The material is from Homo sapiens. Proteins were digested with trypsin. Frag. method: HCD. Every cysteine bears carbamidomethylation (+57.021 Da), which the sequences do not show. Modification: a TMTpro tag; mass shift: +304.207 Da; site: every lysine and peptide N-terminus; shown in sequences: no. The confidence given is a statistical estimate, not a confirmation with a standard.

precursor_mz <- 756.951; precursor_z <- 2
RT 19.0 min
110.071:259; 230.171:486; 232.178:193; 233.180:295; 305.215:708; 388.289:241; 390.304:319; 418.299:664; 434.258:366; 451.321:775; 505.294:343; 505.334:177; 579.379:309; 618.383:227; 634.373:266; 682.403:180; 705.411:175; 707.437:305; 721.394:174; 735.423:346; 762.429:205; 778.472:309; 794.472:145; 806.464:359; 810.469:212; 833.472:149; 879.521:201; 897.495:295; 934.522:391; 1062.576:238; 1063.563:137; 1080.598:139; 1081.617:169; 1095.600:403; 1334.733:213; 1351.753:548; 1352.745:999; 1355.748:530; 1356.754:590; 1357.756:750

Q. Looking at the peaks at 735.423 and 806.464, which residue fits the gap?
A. A difference of 71.041 is observed; it matches alanine (A), residue mass 71.037.

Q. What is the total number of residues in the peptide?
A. Number of residues: 8.

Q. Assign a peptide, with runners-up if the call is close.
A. ISETAQQK [very strong]

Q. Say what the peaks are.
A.
451.321,y1
305.215,intact tag
418.299,b1
1095.600,y7
934.522,b6
806.464,b5
735.423,b4
390.304,a1
579.379,y2
778.472,y4
707.437,y3
634.373,b3
1062.576,b7
879.521,y5
505.334,b2

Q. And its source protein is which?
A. Transcription initiation factor TFIID subunit 4 (TAF4, O00268), residues 917 to 924.

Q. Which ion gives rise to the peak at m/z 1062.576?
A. The ion b7 accounts for m/z 1062.576: the first 7 residues (ISETAQQ), charge 1+.

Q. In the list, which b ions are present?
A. b1, b2, b3, b4, b5, b6 and b7.